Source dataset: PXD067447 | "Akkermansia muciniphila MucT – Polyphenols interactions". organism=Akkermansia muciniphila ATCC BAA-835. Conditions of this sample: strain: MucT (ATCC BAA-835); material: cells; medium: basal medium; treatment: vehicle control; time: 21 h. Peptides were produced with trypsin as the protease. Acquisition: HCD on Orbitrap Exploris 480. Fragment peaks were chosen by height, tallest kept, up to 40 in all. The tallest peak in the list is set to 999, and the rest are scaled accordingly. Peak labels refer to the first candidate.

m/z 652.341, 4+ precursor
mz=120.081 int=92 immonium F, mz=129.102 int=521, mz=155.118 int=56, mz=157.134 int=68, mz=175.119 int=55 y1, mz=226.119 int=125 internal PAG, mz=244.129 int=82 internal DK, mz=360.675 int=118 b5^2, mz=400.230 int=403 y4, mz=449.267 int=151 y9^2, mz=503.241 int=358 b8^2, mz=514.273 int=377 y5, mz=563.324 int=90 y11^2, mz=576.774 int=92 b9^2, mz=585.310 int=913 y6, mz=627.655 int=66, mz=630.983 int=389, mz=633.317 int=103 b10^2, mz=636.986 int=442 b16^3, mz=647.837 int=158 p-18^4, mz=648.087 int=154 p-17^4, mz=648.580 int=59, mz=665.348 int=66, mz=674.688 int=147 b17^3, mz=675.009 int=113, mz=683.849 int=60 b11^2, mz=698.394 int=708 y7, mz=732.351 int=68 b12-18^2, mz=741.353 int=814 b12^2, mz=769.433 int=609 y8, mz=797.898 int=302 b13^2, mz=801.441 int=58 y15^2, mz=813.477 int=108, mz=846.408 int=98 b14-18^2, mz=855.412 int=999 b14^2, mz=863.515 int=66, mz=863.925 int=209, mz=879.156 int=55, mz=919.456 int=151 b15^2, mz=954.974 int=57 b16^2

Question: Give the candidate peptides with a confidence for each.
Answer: {"ERYRDLGDFITDLDKAIANPAGR": "99%"}

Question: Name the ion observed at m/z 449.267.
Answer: The peak at m/z 449.267 is the ion y9^2, which here means the last 9 residues (KAIANPAGR), charge 2+.

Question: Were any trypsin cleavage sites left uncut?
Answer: n = 3; after R2, R4 and K15.

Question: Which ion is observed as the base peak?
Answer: The annotation at m/z 855.412 is b14^2, which stands for the first 14 residues (ERYRDLGDFITDLD), charge 2+.